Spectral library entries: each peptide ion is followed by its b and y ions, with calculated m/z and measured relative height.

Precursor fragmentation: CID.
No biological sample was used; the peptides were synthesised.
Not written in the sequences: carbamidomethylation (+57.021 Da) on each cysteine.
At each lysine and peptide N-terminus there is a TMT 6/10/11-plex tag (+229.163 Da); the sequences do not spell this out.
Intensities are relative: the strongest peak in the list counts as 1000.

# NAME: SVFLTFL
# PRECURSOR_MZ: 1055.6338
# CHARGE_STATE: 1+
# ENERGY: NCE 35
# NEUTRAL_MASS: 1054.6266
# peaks
317.202, 20 "b1"; 416.271, 90 "b2"; 563.339, 290 "b3"; 640.370, 10 "y5"; 676.423, 370 "b4"; 739.439, 40 "y6"; 777.471, 490 "b5"; 924.539, 1000 "b6"
//

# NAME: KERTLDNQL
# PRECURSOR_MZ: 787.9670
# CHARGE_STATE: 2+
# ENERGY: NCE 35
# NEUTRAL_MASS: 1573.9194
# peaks
487.313, 10 "b4++"; 543.855, 70 "b5++"; 587.428, 40 "b1"; 601.369, 1000 "b6++"; 602.314, 870 "y5"; 658.390, 160 "b7++"; 703.362, 10 "y6"; 716.471, 90 "b2"; 722.420, 350 "b8++"; 859.463, 80 "y7"
872.572, 10 "b3"; 988.506, 30 "y8"; 1201.730, 30 "b6"
//

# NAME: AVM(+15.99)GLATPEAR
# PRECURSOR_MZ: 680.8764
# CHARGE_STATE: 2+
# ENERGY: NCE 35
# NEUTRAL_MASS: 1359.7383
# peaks
246.156, 870 "y2"; 301.207, 340 "b1"; 400.276, 410 "b2"; 472.251, 190 "y4"; 547.311, 110 "b3"; 573.299, 90 "y5"; 604.333, 100 "b4"; 644.336, 190 "y6"; 717.417, 160 "b5"; 757.420, 30 "y7"
788.454, 190 "b6"; 814.442, 320 "y8"; 889.501, 520 "b7"; 961.477, 200 "y9"; 1060.546, 220 "y10"; 1115.597, 1000 "b9"; 1186.634, 140 "b10"
//

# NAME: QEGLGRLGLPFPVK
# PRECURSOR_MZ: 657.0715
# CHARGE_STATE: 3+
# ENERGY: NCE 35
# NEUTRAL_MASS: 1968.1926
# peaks
286.702, 84 "y3++"; 358.229, 120 "b1"; 360.236, 36 "y4++"; 376.276, 410 "y1"; 408.763, 24 "y5++"; 435.753, 265 "b6++"; 465.305, 12 "y6++"; 475.344, 133 "y2"; 487.271, 301 "b2"; 492.295, 36 "b7++"
520.806, 120 "b8++"; 544.293, 108 "b3"; 572.397, 1000 "y3"; 577.348, 446 "b9++"; 625.875, 289 "b10++"; 628.408, 133 "y9++"; 699.409, 542 "b11++"; 714.398, 84 "b5"; 719.465, 120 "y4"; 741.972, 843 "y12++"
747.935, 84 "b12++"; 797.469, 277 "b13++"; 806.493, 723 "y13++"; 816.518, 614 "y5"; 870.500, 277 "b6"; 929.602, 12 "y6"; 986.624, 48 "y7"; 1040.605, 24 "b8"; 1099.708, 24 "y8"; 1153.689, 157 "b9"
1397.810, 60 "b11"
//

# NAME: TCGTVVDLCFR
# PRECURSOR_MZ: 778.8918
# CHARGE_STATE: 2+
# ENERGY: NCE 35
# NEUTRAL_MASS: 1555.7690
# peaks
322.187, 20 "y2"; 331.218, 40 "b1"; 482.218, 20 "y3"; 491.249, 40 "b2"; 505.260, 60 "y8++"; 548.270, 20 "b3"; 595.302, 1000 "y4"; 649.318, 90 "b4"; 710.329, 70 "y5"; 748.386, 170 "b5"
809.397, 50 "y6"; 847.455, 110 "b6"; 908.466, 40 "y7"; 962.481, 910 "b7"; 1009.514, 30 "y8"; 1066.535, 70 "y9"; 1075.566, 90 "b8"; 1226.566, 90 "y10"; 1235.596, 50 "b9"; 1382.665, 40 "b10"
//

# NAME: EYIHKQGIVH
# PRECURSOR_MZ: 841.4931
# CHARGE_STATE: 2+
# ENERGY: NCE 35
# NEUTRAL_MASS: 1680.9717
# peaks
359.213, 282 "b1"; 368.229, 26 "y3"; 425.251, 154 "y4"; 522.276, 564 "b2"; 524.317, 77 "y7++"; 553.309, 128 "y5"; 565.342, 256 "b5++"; 580.859, 51 "y8++"; 629.371, 410 "b6++"; 635.360, 718 "b3"
657.882, 1000 "b7++"; 662.390, 308 "y9++"; 763.958, 487 "b9++"; 772.419, 487 "b4"; 910.567, 641 "y6"; 1047.626, 769 "y7"; 1129.677, 410 "b5"; 1160.710, 231 "y8"; 1257.736, 359 "b6"; 1314.757, 154 "b7"
1323.773, 282 "y9"; 1526.910, 282 "b9"
//

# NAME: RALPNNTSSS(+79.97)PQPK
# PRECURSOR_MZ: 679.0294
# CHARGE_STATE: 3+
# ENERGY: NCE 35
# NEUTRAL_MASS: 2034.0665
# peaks
285.700, 20 "b3++"; 349.724, 140 "y4++"; 376.276, 70 "y1"; 386.271, 40 "b1"; 391.248, 20 "b5++"; 448.269, 60 "b6++"; 457.308, 30 "b2"; 473.328, 1000 "y2"; 476.739, 30 "y6++"; 498.793, 120 "b7++"
520.255, 40 "y7++"; 542.309, 150 "b8++"; 570.393, 260 "b3"; 585.825, 170 "b9++"; 601.387, 70 "y3"; 627.800, 40 "y9++"; 667.445, 160 "b4"; 669.324, 70 "b10++"; 684.822, 20 "y10++"; 698.440, 800 "y4"
717.851, 30 "b11++"; 733.348, 290 "y11++"; 781.488, 200 "b5"; 789.890, 30 "y12++"; 825.409, 20 "y13++"; 830.406, 10 "b13++"; 865.438, 10 "y5"; 895.531, 40 "b6"; 952.470, 30 "y6"; 996.579, 30 "b7"
1039.502, 30 "y7"; 1083.611, 70 "b8"; 1170.643, 20 "b9"; 1337.641, 10 "b10"
//

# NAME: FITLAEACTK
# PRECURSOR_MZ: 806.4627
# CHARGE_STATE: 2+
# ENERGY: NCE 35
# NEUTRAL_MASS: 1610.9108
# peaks
376.276, 250 "y1"; 377.239, 660 "b1"; 477.323, 210 "y2"; 490.323, 520 "b2"; 591.370, 610 "b3"; 637.354, 440 "y3"; 704.454, 580 "b4"; 708.391, 880 "y4"; 775.492, 670 "b5"; 837.434, 650 "y5"
904.534, 640 "b6"; 908.471, 1000 "y6"; 975.571, 320 "b7"; 1021.555, 510 "y7"; 1122.603, 950 "y8"; 1135.602, 120 "b8"; 1235.687, 480 "y9"; 1236.650, 270 "b9"
//

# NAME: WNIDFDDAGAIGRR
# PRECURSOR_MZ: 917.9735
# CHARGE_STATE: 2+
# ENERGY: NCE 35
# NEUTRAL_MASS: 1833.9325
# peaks
331.220, 15 "y2"; 388.242, 15 "y3"; 416.250, 62 "b1"; 530.292, 77 "b2"; 572.363, 46 "y5"; 629.384, 46 "y6"; 643.377, 77 "b3"; 700.421, 569 "y7"; 710.352, 31 "y13++"; 758.403, 1000 "b4"
815.448, 554 "y8"; 830.918, 154 "b13++"; 905.472, 31 "b5"; 1020.499, 769 "b6"; 1077.544, 354 "y10"; 1135.526, 785 "b7"; 1192.571, 15 "y11"; 1206.563, 31 "b8"; 1263.584, 31 "b9"; 1334.621, 31 "b10"
1419.698, 15 "y13"; 1447.706, 15 "b11"; 1504.727, 31 "b12"; 1660.828, 185 "b13"
//

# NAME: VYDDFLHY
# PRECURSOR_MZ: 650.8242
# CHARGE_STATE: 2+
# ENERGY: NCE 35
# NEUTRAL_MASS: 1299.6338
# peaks
319.140, 180 "y2"; 329.239, 10 "b1"; 432.224, 20 "y3"; 560.287, 480 "b7++"; 579.293, 90 "y4"; 607.329, 130 "b3"; 694.320, 70 "y5"; 722.356, 230 "b4"; 869.424, 190 "b5"; 972.410, 10 "y7"
982.508, 1000 "b6"
//

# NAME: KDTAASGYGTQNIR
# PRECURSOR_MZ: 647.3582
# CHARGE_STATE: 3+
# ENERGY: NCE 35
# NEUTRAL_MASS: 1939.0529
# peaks
288.203, 30 "y2"; 294.218, 50 "b1++"; 316.180, 20 "y5++"; 351.731, 1000 "b2++"; 402.246, 180 "y3"; 426.222, 10 "y7++"; 437.774, 250 "b4++"; 473.292, 350 "b5++"; 516.808, 210 "b6++"; 530.305, 50 "y4"
533.767, 20 "y10++"; 545.319, 330 "b7++"; 569.286, 20 "y11++"; 587.428, 30 "b1"; 619.810, 60 "y12++"; 626.851, 310 "b8++"; 631.352, 110 "y5"; 655.361, 100 "b9++"; 688.374, 210 "y6"; 702.455, 30 "b2"
705.885, 110 "b10++"; 769.914, 140 "b11++"; 803.503, 30 "b3"; 826.936, 350 "b12++"; 851.437, 80 "y7"; 874.540, 50 "b4"; 883.478, 160 "b13++"; 908.458, 200 "y8"; 945.577, 40 "b5"; 995.490, 220 "y9"
1066.528, 130 "y10"; 1089.630, 20 "b7"; 1137.565, 90 "y11"; 1238.612, 290 "y12"; 1353.639, 20 "y13"
//

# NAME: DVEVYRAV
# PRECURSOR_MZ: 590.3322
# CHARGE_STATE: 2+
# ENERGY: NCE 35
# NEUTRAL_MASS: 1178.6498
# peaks
189.123, 20 "y2"; 304.182, 20 "y5++"; 345.224, 330 "y3"; 444.266, 100 "b2"; 496.274, 1000 "b6++"; 508.288, 90 "y4"; 531.793, 220 "b7++"; 573.308, 510 "b3"; 607.356, 330 "y5"; 672.377, 540 "b4"
736.399, 140 "y6"; 835.467, 540 "y7"
//

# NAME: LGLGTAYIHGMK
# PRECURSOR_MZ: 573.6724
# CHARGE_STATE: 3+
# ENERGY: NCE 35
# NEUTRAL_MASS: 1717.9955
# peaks
343.254, 23 "b1"; 351.202, 571 "y4++"; 376.276, 211 "y1"; 400.276, 11 "b2"; 407.744, 63 "y5++"; 489.276, 46 "y6++"; 507.316, 240 "y2"; 513.360, 29 "b3"; 524.794, 11 "y7++"; 564.338, 1000 "y3"
578.340, 51 "b9++"; 603.829, 6 "y9++"; 606.851, 286 "b10++"; 660.371, 11 "y10++"; 671.429, 69 "b5"; 672.371, 63 "b11++"; 688.882, 46 "y11++"; 701.397, 480 "y4"; 742.466, 320 "b6"; 814.481, 51 "y5"
905.529, 383 "b7"; 1018.613, 463 "b8"
//

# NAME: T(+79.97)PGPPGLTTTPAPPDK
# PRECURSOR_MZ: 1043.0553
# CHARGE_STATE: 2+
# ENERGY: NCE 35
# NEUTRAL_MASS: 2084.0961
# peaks
376.276, 430 "y1"; 411.184, 310 "b1"; 491.303, 40 "y2"; 528.300, 20 "y8++"; 565.258, 130 "b3"; 588.355, 60 "y3"; 635.366, 10 "y10++"; 662.311, 20 "b4"; 663.877, 30 "y11++"; 685.408, 770 "y4"
712.403, 30 "y12++"; 756.445, 70 "y5"; 759.364, 20 "b5"; 760.930, 180 "y13++"; 789.440, 20 "y14++"; 816.385, 90 "b6"; 837.967, 470 "y15++"; 853.498, 470 "y6"; 929.469, 130 "b7"; 954.546, 220 "y7"
1030.517, 20 "b8"; 1055.593, 130 "y8"; 1131.565, 20 "b9"; 1156.641, 150 "y9"; 1232.613, 30 "b10"; 1269.725, 50 "y10"; 1326.747, 60 "y11"; 1329.665, 10 "b11"; 1400.702, 280 "b12"; 1423.799, 50 "y12"
1497.755, 50 "b13"; 1520.852, 290 "y13"; 1577.874, 50 "y14"; 1594.808, 20 "b14"; 1674.926, 1000 "y15"; 1709.835, 170 "b15"
//